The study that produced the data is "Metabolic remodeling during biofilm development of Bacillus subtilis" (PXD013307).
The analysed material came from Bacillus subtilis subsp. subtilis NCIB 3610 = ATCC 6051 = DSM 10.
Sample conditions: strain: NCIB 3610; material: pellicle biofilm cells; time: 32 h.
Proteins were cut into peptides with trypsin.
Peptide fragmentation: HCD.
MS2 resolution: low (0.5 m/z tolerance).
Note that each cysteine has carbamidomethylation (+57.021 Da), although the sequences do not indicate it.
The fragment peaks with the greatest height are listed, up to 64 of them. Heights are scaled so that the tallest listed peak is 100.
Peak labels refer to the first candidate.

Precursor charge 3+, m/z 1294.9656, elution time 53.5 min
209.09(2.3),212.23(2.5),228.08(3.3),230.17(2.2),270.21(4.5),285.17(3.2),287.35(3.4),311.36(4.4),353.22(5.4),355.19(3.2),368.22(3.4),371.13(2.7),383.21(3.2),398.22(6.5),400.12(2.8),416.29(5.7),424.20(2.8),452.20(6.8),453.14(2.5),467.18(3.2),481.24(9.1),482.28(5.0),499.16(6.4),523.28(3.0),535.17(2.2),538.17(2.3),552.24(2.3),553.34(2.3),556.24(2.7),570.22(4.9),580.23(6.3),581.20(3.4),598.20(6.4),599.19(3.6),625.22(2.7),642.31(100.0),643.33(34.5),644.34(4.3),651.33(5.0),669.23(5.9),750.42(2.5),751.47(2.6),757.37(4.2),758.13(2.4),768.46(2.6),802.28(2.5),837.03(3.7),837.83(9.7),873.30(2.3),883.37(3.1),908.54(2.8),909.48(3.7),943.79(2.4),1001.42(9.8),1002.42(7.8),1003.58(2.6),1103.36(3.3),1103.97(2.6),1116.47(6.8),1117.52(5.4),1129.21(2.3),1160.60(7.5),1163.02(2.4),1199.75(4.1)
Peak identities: 416.29 is y3 +QIR, 642.31 is y5 +PE, 757.37 is y6 +D, 1001.42 is y8 +ML, 499.16 is b5, 598.20 is b6 +V, 669.23 is b7 +A, 768.46 is b8 +V, 883.37 is b9 +D, 481.24 is b5-H2O, 651.33 is b7-H2O, 750.42 is b8-H2O, 643.33 is y5 isotope, 1002.42 is y8 isotope
Assignment: LGVQTVAVDSYEHAPAMQVAHNSYVVDMLDPEQIR
Match confidence: 90%
Runners-up: none found
PTMs: none
Molecular formula: C169H264N46O55S2
Monoisotopic mass: 3881.8717 Da
Matched intensity: 53%
Cleavages seen: 9 of 34
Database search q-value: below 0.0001
From protein: Formate-dependent phosphoribosylglycinamide formyltransferase (purT, P39771)
Position in protein: 26-60
Organism: Bacillus subtilis
Precursor neutral mass: 3881.875 Da
Stretches of unproven order: L1-T5, S10-D27, M28-L29, P31-E32, Q33-R35